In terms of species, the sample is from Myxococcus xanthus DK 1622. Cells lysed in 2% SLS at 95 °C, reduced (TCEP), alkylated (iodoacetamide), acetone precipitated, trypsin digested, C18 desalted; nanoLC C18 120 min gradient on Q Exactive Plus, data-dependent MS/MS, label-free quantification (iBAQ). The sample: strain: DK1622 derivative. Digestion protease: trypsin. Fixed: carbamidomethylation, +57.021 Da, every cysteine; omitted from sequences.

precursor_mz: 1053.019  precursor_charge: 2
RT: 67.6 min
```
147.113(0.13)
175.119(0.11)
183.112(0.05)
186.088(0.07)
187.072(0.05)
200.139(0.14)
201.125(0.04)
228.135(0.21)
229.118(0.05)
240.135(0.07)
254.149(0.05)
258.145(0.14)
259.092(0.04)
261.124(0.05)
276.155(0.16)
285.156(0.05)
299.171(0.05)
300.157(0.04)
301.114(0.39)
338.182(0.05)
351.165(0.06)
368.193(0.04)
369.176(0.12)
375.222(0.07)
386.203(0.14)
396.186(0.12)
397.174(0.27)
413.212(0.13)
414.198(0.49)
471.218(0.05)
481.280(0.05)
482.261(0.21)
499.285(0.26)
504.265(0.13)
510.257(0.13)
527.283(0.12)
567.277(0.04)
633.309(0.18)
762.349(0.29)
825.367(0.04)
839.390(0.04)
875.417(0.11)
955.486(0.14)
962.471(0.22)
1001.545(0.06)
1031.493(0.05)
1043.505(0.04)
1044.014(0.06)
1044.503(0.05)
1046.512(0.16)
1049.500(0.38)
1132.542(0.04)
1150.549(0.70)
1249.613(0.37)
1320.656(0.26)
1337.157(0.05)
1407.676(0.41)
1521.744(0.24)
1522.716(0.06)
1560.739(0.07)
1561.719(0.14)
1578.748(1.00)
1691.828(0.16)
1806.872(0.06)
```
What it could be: {"IN[+0.9840]ANIGNSAVTSSIEEEVEK": "80%", "INAN[+0.9840]IGNSAVTSSIEEEVEK": "15%"}
Source protein: Phosphomethylpyrimidine synthase (thiC, Q1D4L3); Position in protein: 228-247; Measured neutral mass: 2104.023 Da
Assigned peaks, taking the likeliest candidate: y1 at 147.11, int. AN at 186.09, int. N[+0.9840]A at 187.07, int. NI-CO at 200.14, a2 at 201.13, int. NI at 228.14, b2 at 229.12, y2-H2O at 258.15, int. EE at 259.09, y2 at 276.16, int. NIG at 285.16, int. ANI at 299.17, b3 at 300.16, int. N[+0.9840]AN at 301.11, y3 at 375.22, a4 at 386.20, b4-H2O at 396.19, b4-NH3 at 397.17, b4 at 414.20, a5 at 499.29, y4 at 504.27, b5-NH3 at 510.26, b5 at 527.28, b6-NH3 at 567.28, y5 at 633.31, y6 at 762.35, b9-NH3 at 839.39, b10 at 955.49, y8 at 962.47, y9-H2O at 1031.49, parent-H2O++ at 1044.01, parent-NH3++ at 1044.50, y9 at 1049.50, y10-H2O at 1132.54, y10 at 1150.55, y11 at 1249.61, y12 at 1320.66, y13 at 1407.68, y14 at 1521.74, y15-H2O at 1560.74, y15-NH3 at 1561.72, y15 at 1578.75, y16 at 1691.83